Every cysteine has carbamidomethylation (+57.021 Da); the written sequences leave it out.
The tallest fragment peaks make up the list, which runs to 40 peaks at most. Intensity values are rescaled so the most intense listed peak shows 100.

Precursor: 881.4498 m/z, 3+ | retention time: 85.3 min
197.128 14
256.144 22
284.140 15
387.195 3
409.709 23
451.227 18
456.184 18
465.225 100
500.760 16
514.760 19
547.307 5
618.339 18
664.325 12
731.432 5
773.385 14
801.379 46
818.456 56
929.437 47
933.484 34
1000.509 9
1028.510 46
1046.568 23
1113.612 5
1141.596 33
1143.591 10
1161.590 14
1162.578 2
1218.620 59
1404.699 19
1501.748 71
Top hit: [+26.0157]-LGLCHGHQVIPWGDLDSLAMLQR
Conf.: probable
Other possibilities: none in contention
Modified residues: an acetaldehyde adduct on the N-terminus
Precursor error: +0.7 ppm
Backbone bonds with an ion: 15 of 22
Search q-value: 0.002
Organism: Arabidopsis thaliana
Observed mass: 2641.328 Da
Residues whose order the peaks leave open: L1-G2, L3-G6, M20-R23
Ions assigned: 547.307 [y4] | 618.339 [y5] | 731.432 [y6] | 818.456 [y7] | 933.484 [y8] | 1046.568 [y9] | 1161.590 [y10] | 1218.620 [y11] | 1404.699 [y12] | 1501.748 [y13] | 197.128 [b2] | 664.325 [b6] | 801.379 [b7] | 929.437 [b8] | 465.225 [b8 2+] | 1028.510 [b9] | 514.760 [b9 2+] | 1141.596 [b10] | 1143.591 [y10-H2O] | 773.385 [a7] | 1000.509 [a9] | 256.144 [internal-PW-CO] | 284.140 [internal-PW]

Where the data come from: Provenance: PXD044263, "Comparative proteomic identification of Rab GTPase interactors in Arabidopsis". Sample from Arabidopsis thaliana. Recorded for this sample: strain: Col-0; material: roots; treatment: naphthyl acetic acid; dose: 5 µM; time: 3 days after treatment (17 days growth); medium: 0.3x Murashige and Skoog, 1% sucrose, liquid; extract: anti-GFP co-immunoprecipitation of crosslinked microsomes. Digested with trypsin. Source instrument: Q Exactive.